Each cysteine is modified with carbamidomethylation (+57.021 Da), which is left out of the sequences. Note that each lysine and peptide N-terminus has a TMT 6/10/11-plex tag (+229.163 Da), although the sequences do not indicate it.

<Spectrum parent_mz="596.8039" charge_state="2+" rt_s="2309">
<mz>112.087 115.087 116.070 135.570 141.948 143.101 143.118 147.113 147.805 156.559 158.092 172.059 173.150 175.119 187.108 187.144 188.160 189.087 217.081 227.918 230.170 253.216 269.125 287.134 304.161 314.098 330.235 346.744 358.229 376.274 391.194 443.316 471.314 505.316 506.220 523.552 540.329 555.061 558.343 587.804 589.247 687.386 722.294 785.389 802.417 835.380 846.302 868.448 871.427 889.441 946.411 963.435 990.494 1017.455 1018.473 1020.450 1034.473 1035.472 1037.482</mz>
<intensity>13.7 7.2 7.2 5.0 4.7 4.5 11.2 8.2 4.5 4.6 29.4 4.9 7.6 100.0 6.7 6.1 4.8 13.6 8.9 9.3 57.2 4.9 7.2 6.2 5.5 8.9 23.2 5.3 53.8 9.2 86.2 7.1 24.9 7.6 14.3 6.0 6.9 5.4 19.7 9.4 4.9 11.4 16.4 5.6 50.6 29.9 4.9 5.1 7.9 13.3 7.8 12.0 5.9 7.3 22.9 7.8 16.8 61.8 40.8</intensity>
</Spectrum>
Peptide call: QISEDSER, probability 99%
Modifications: only the fixed ones; Formula: C45[13C]4H82N13[15N]O20; Calculated monoisotopic mass: 1191.5934 Da; Backbone bonds with an ion: 7 of 7; Measured neutral mass: 1191.593 Da; Residues whose order the peaks leave open: none
Peaks accounted for: immonium R-NH3 at 112.087; y1-NH3 at 158.092; y1 at 175.119; int. SE-CO at 189.087; int. SE at 217.081; tag ion at 230.170; y2-NH3 at 287.134; y2 at 304.161; a1 at 330.235; b1 at 358.229; y3 at 391.194; a2 at 443.316; b2 at 471.314; y4 at 506.220; b3-H2O at 540.329; b3 at 558.343; precursor-H2O^2+ at 587.804; b4 at 687.386; y6 at 722.294; b5-NH3 at 785.389; b5 at 802.417; y7 at 835.380; b6-H2O at 871.427; b6 at 889.441; a7 at 990.494; b7 at 1018.473

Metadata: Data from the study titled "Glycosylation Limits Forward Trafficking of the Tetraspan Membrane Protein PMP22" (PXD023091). Organism of origin: Homo sapiens. The study asks how N-glycosylation and ER quality control factors limit plasma membrane trafficking of PMP22 and its Charcot-Marie-Tooth disease variants. Myc-tagged wild type, glycosylation-deficient N41Q and unstable L16P PMP22 were expressed in HEK293 cells and co-immunoprecipitated with anti-myc beads; interacting proteins were quantified by TMT 6-plex against mock (untagged) controls. The sample: strain: HEK293; material: cell lysate; treatment: anti-myc co-immunoprecipitation (PMP22 bait); extract: anti-myc immunoprecipitate; method: TMT 6-plex, MudPIT LC-MS/MS. The proteins underwent trypsin digestion. The fragments were produced by HCD.